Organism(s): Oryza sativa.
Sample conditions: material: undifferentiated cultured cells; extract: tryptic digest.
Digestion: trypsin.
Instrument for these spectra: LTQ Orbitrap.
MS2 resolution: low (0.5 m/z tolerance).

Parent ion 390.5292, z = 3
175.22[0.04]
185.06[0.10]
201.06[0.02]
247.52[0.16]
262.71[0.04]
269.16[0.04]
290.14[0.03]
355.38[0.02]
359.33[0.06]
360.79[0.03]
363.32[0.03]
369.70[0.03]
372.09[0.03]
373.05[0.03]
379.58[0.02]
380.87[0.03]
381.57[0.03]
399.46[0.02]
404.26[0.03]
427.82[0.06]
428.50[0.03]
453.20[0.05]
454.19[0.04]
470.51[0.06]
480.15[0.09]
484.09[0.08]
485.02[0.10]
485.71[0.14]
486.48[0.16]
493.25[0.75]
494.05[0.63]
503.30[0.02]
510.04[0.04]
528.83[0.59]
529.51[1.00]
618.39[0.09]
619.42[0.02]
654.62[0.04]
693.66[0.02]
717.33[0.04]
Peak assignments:
  175.22 y(1)
  290.14 y(2)
  404.26 y(3)
  503.30 y(4)
  618.39 y(5)
  717.33 y(6)
  359.33 y(6)++
  427.82 y(7)++
  493.25 y(8)++
  528.83 y(9)++
  185.06 b(2)
  453.20 b(4)
  619.42 y(5) M+1
Assignment: IAMHVDVNDR
Certainty: confident, 99%
PTMs: none; Calculated mass: 1168.5659 Da; Backbone bonds with an ion: 9 of 9; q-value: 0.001; Neutral mass: 1168.566 Da; Order taken from the database: none